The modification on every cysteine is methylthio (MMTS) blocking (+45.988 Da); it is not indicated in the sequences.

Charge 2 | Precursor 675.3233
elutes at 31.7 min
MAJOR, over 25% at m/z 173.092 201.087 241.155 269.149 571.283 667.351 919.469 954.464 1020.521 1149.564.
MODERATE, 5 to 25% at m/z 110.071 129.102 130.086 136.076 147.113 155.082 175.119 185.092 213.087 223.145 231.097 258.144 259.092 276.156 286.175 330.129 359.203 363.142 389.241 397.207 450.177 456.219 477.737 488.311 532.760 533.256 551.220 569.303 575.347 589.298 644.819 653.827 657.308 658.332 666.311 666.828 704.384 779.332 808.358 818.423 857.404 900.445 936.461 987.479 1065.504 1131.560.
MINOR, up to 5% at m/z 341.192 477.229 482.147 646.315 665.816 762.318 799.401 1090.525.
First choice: AEETTNESVLEK
ID confidence: 99%
Chemical formula: C55H92N14O25
Precursor mass error: -2.8 ppm
Explained intensity: 35%
Backbone bonds with an ion: 10 of 11
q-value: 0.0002
Species: Rattus norvegicus
Measured neutral mass: 1348.632 Da
Fragment matches: 129.10 [y1-H2O]; 130.09 [y1-NH3]; 147.11 [y1]; 173.09 [a2]; 201.09 [b2]; 258.14 [y2-H2O]; 276.16 [y2]; 330.13 [b3]; 389.24 [y3]; 488.31 [y4]; 575.35 [y5]; 666.31 [parent-H2O++]; 704.38 [y6]; 818.42 [y7]; 919.47 [y8]; 1020.52 [y9]; 1131.56 [y10-H2O]; 1149.56 [y10]

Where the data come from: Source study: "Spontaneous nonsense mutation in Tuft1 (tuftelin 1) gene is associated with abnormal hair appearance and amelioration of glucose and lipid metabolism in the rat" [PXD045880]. Sample organism: Rattus norvegicus. Conditions of this sample: strain: BXH6 recombinant inbred; material: liver; genotype: Tuft1 nonsense mutant. Proteins were cut into peptides with trypsin. MS/MS on Orbitrap Exploris 480, fragmentation by HCD.